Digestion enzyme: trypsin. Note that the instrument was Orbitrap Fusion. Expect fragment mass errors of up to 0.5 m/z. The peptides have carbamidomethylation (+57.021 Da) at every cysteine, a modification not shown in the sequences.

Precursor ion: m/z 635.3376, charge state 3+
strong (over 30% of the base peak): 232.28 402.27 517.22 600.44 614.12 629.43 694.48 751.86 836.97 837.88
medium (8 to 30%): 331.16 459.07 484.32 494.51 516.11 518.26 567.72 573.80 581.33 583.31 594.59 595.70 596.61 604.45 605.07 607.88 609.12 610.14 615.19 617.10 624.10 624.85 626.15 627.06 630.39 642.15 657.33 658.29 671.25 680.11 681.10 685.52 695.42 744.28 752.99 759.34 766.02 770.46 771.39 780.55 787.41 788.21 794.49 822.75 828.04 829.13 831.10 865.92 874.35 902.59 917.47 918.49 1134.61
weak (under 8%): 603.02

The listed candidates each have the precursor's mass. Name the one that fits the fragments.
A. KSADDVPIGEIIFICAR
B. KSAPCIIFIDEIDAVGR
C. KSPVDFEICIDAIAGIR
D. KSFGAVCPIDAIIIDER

The answer is B. In terms of matched b and y ions, the counts are 6 for A, 23 for B, 8 for C and 6 for D.

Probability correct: 99%
Explained peaks:
232.28: y2
331.16: y3
402.27: y4
494.51: y9(2+)
517.22: y5
518.26: y5 13C
567.72: y10(2+)
573.80: b10(2+)
629.43: precursor-18(3+)
657.33: b6
681.10: y12(2+)
685.52: b12-18(2+)
694.48: b12(2+)
751.86: b13(2+)
759.34: y7
770.46: b7
787.41: b14(2+)
828.04: b15-18(2+)
836.97: b15(2+)
865.92: b16(2+)
874.35: y8
917.47: b8
918.49: b8 13C
1134.61: y10